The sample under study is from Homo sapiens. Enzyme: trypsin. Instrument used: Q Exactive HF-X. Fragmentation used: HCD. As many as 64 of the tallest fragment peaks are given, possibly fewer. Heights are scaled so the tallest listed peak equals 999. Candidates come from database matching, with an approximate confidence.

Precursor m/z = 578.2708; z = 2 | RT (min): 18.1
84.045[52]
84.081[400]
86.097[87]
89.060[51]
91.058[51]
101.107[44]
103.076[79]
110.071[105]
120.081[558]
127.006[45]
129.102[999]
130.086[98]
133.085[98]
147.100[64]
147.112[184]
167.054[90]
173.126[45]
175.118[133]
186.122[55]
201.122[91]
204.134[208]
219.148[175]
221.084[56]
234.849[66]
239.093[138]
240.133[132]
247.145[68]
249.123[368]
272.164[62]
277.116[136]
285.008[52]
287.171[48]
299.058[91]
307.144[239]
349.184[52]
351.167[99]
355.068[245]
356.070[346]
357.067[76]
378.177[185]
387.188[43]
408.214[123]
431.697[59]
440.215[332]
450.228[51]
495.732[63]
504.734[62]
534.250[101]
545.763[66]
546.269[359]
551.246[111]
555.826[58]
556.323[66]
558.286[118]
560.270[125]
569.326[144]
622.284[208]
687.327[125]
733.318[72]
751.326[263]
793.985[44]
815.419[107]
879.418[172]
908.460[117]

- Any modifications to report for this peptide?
  The answer is yes: oxidation on M8.

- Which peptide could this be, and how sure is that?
  FEKEAAEM(ox)GK
Posterior probability: 99%

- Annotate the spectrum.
  84.045 is immonium E-H2O | 84.081 is immonium K-NH3 | 101.107 is immonium K | 120.081 is immonium F | 129.102 is y1-H2O | 130.086 is y1-NH3 | 147.112 is y1 | 186.122 is y2-H2O | 204.134 is y2 | 249.123 is a2 | 277.116 is b2 | 287.171 is y3-CH4SO | 351.167 is y3 | 387.188 is internal-EKE | 408.214 is y8-CH4SO^2+ | 431.697 is y8-NH3^2+ | 440.215 is y8^2+ | 495.732 is y9-H2O^2+ | 504.734 is y9^2+ | 534.250 is b4 | 546.269 is precursor-CH4SO^2+ | 551.246 is y5 | 558.286 is y6-CH4SO | 622.284 is y6 | 687.327 is y7-CH4SO | 733.318 is y7-H2O | 751.326 is y7 | 815.419 is y8-CH4SO | 879.418 is y8

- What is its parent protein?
  Elongation factor 1-alpha 1 (EEF1A1, P68104), residues 42 to 51; the same sequence is also encoded elsewhere (other genes: 2).

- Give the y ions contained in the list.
  y1, y2, y3, y5, y6, y7, y8 and y9.